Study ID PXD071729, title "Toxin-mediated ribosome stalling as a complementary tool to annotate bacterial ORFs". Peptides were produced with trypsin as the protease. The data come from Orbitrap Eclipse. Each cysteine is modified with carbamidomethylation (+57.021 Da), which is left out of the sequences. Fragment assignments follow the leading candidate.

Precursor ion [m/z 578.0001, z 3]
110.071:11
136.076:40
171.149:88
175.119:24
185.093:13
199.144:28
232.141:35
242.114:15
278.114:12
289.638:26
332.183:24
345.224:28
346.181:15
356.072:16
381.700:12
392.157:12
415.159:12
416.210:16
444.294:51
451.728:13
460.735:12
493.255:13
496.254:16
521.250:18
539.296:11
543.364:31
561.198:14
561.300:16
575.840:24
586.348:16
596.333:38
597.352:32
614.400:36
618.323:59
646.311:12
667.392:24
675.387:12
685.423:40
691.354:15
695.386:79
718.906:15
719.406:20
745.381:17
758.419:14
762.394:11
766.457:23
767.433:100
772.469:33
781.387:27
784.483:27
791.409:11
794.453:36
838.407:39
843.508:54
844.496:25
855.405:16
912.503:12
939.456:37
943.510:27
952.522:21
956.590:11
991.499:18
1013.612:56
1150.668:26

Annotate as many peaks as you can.
| m/z | ion |
|---|---|
| 175.119 | y1 +R |
| 345.224 | y3 +VA |
| 444.294 | y4 +V |
| 543.364 | y5 +V |
| 614.400 | y6 +A |
| 772.469 | y8 +SA |
| 843.508 | y9 +A |
| 956.590 | y10 +I |
| 1013.612 | y11 +G |
| 1150.668 | y12 +H |
| 575.840 | y12^2 |
| 675.387 | y14^2 +AQ |
| 718.906 | y15^2 +S |
| 767.433 | y16^2 +P |
| 199.144 | b2 +VV |
| 758.419 | y16-18^2 |
| 943.510 | b10-17 |
| 171.149 | a2 |
| 185.093 | PS internal |
| 521.250 | PSAQH internal |
| 110.071 | imm H |
| 719.406 | y15^2 13C |

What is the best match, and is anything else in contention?
VVPSAQHGIASAAVVVAR
Confidence: confident, 99%
Probable second peptide in the scan: RPLGDGVVTGYGTIDGR (3+, m/z 578.30): y2 232.141, b5 539.296, y5 561.300, y6 618.323, b7 695.386, y7 781.387, b8 794.453, y8 838.407, y9 939.456, b10 952.522